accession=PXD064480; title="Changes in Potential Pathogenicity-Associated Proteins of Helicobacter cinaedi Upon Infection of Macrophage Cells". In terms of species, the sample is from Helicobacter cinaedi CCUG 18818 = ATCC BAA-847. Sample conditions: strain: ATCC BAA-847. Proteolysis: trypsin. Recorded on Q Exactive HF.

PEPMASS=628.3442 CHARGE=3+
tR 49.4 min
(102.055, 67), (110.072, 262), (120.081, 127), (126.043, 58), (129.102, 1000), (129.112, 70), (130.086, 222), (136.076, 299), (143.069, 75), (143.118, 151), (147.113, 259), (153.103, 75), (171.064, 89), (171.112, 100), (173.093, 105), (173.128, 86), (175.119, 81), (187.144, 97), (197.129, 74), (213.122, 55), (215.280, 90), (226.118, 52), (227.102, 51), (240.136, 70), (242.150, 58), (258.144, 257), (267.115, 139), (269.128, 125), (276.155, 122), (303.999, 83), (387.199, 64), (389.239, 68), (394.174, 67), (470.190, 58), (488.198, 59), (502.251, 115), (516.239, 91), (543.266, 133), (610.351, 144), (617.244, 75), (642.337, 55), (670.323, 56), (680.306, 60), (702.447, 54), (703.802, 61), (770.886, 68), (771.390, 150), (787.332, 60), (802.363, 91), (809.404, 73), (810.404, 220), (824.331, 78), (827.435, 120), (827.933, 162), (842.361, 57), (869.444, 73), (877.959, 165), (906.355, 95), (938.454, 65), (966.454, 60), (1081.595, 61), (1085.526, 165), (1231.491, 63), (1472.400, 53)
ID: KTLGEEHEEKLSILEK
Confidence: fairly high, 90%
Modified residues: none | Mass error: +3.2 ppm | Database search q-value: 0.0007 | Residues whose order the peaks leave open: G4-I13
What each peak is: immonium E = 102.055, immonium H = 110.072, y1-H2O = 129.102, y1-NH3 = 130.086, y1 = 147.113, b2-NH3 = 213.122, y2-H2O = 258.144, y2 = 276.155, y3 = 389.239, y13(2+) = 770.886, y14(2+) = 827.435, y14(2+) M+1 = 827.933, y15-NH3(2+) = 869.444, y15(2+) = 877.959